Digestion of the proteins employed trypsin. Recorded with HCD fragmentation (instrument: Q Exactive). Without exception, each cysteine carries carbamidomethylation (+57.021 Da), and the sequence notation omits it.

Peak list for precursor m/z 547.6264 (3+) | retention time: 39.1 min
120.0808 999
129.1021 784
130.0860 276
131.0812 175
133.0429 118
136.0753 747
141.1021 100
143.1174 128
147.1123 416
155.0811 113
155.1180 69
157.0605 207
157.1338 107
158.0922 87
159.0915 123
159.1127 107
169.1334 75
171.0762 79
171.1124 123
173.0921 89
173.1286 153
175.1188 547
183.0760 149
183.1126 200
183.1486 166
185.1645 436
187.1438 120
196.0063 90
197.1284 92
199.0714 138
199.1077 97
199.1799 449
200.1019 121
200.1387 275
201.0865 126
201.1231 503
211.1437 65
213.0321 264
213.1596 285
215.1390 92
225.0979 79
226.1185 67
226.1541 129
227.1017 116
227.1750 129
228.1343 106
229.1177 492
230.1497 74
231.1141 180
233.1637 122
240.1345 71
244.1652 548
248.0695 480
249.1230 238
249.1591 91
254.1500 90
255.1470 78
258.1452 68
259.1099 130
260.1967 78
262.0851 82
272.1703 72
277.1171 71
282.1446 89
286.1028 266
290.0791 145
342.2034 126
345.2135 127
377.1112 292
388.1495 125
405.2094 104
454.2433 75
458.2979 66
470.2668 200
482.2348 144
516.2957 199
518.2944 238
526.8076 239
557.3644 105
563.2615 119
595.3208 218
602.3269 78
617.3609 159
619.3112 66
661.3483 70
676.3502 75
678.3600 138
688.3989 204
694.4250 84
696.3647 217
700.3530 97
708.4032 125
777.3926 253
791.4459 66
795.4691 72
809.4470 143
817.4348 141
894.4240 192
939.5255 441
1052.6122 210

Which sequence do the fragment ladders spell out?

With m/z 547.6264 and charge 3+, the precursor has a neutral mass of 1639.857 Da.

Reading the y ions from the C-terminus, with water plus a proton (19.018) as the start:
y1 147.1123: +128.0945 = K
y2 244.1652: +97.0529 = P
y3 345.2135: +101.0483 = T
y4 458.2979: +113.0844 = L/I
y5 557.3644: +99.0665 = V
y6 694.4250: +137.0606 = H
y7 795.4691: +101.0441 = T
y9 939.5255: +144.0564 = tentatively G + S, order unknown
y10 1052.6122: +113.0867 = L/I
How far from the last y ion to MH+? 588.25 = residues not identified by this step

b series (read from the N-terminus; start 1.007, a proton):
b2 248.0695: +247.0622 = tentatively C(+57.02) + S, order unknown
b3 377.1112: +129.0417 = E

b 377.1112 plus y 1052.6122 differs from the neutral mass plus two protons by 212.15 = tentatively L/I + V, order unknown

Combined: <gap 247.0622>E<gap 212.15>L<gap 144.0564>THVLTPK. These steps give only the mass of each gap. L is written for L/I.

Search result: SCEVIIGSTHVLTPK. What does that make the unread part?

- SC[+57.0215]: calculated 247.063, observed 247.0622
- VI: calculated 212.152, observed 212.15
- GS: calculated 144.053, observed 144.0564
Total: 1639.860 Da calculated, 1639.857 Da from the precursor.

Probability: 99%
Peaks accounted for: y1 = 147.1123 | y2 = 244.1652 | y3 = 345.2135 | y4 = 458.2979 | y5 = 557.3644 | y6 = 694.4250 | y7 = 795.4691 | y9 = 939.5255 | y9^2 = 470.2668 | y10 = 1052.6122 | y10^2 = 526.8076 | b2 = 248.0695 | b3 = 377.1112 | y1-H2O = 129.1021 | y1-NH3 = 130.0860 | y2-H2O = 226.1541 | y10-NH3^2 = 518.2944 | y13-H2O^2 = 688.3989 | int. IGS-H2O = 240.1345 | int. IGS = 258.1452 | int. EVI = 342.2034 | imm(C(cam)) = 133.0429